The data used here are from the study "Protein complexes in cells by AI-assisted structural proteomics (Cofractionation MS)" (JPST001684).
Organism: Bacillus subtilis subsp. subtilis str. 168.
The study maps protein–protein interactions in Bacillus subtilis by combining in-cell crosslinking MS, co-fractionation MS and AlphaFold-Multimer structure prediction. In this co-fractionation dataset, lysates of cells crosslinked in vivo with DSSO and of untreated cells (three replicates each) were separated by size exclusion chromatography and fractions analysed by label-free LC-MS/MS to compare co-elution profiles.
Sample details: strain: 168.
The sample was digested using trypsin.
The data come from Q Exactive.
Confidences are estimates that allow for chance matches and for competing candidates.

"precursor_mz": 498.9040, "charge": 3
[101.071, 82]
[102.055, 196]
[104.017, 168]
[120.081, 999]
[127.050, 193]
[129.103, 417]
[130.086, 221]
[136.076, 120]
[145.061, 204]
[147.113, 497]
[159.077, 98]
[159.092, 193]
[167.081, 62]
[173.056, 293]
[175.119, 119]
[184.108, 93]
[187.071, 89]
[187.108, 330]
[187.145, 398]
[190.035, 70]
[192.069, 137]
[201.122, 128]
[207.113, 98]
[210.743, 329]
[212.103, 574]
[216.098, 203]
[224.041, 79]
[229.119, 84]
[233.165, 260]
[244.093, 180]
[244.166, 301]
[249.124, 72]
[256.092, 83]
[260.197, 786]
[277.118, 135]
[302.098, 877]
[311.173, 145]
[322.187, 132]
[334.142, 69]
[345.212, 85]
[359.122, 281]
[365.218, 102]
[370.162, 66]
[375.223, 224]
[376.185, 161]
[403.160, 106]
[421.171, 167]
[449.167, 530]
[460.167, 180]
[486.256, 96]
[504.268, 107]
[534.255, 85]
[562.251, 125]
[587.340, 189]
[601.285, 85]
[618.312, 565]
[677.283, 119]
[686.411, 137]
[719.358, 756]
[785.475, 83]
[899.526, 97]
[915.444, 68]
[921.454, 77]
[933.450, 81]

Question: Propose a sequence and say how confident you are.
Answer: {"N[Deamidated]GEFIDVTNEDLK": "98%"}

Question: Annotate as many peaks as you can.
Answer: 120.081: immonium F | 302.098: b_3 | 260.197: y_2 | 719.358: y_6 | 618.312: y_5 | 449.167: b_4 | 147.113: y_1 | 129.103: y_1-H2O | 173.056: b_2 | 359.122: int. NED | 375.223: y_3 | 130.086: y_1-NH3 | 145.061: a_2 | 216.098: int. TN | 102.055: immonium E | 244.093: int. NE | 460.167: int. TNED | 421.171: a_4 | 376.185: int. FID | 277.118: int. EF | 201.122: int. VT | 562.251: b_5 | 677.283: b_6 | 504.268: y_4 | 159.077: int. GE-CO | 486.256: y_4-H2O | 187.071: int. GE | 601.285: y_5-NH3 | 534.255: a_5 | 229.119: int. ID | 933.450: y_8 | 249.124: int. EF-CO | 334.142: int. GEF | 915.444: y_8-H2O

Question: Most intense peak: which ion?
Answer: The peak at m/z 120.081 comes from immonium F, that is, the immonium ion of phenylalanine.

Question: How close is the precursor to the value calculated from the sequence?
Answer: Since the calculated m/z is 498.9035, the error works out to +1.1 ppm.